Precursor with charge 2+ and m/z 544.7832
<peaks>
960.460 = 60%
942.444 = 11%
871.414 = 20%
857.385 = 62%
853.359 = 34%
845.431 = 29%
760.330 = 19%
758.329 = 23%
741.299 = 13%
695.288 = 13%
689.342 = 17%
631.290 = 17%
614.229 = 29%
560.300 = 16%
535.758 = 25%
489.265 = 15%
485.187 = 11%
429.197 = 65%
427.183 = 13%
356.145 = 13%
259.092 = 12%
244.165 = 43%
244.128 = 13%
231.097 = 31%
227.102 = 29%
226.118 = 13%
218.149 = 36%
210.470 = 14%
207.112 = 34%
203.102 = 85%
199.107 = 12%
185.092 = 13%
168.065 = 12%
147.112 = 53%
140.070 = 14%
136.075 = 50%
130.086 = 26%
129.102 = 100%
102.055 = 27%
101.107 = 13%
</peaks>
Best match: KDGVDENIAK - high, 99%
Elemental formula: C45H77N13O18
Theoretical neutral mass: 1087.5510 Da
Mass error: +0.8 ppm
Intensity explained: 43%
Bonds covered: 6 of 9
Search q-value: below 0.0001
Protein: Calnexin-like (LOC116292589, A0A6P8HHA9)
Measured neutral mass: 1087.552 Da
Residues the ladder does not order: G3-V4, D5-N7
Peak identities: 101.107 a1, 102.055 Imm-E, 129.102 y1-H2O, 130.086 y1-NH3, 147.112 y1, 218.149 y2, 226.118 b2-H2O, 227.102 b2-NH3, 244.128 b2, 689.342 y6, 741.299 b7-NH3, 758.329 b7, 845.431 y8, 871.414 b8, 942.444 b9, 960.460 y9

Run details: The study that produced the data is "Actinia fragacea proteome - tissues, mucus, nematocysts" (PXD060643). Origin (species): Actinia fragacea. Conditions of this sample: material: nematocysts; extract: SDT buffer protein extract, trypsin digest. Proteins were proteolysed with trypsin. Acquired on Q Exactive HF.